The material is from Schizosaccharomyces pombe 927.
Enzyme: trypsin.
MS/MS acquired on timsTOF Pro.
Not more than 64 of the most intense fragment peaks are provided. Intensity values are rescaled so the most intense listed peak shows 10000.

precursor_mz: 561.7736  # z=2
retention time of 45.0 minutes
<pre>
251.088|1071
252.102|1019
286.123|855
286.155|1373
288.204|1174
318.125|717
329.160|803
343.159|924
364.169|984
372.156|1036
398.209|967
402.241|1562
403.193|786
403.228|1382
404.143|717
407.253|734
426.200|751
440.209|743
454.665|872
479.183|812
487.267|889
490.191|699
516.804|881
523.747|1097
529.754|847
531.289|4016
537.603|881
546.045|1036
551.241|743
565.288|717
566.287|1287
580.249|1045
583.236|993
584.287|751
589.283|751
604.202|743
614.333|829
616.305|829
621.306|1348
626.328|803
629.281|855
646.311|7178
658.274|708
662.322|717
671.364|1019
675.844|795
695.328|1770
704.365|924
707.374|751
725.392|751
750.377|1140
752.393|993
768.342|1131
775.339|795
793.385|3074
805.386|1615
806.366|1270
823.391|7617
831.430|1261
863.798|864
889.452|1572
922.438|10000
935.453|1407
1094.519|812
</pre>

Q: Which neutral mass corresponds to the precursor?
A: 1121.533 Da, obtained as 2 × (m/z − 1.00728).

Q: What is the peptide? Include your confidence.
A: VTEFDEVQR
Assignment confidence: 99%

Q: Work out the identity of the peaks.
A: 286.16 [y2-17], 402.24 [y3], 531.29 [y4], 629.28 [y5-17], 646.31 [y5], 793.39 [y6], 922.44 [y7]

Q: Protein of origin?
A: Protein sat1 (sat1, O60183), residues 58 to 66.

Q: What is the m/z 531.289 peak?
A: The signal at m/z 531.289 is annotated y4: the last 4 residues (EVQR), charge 1+.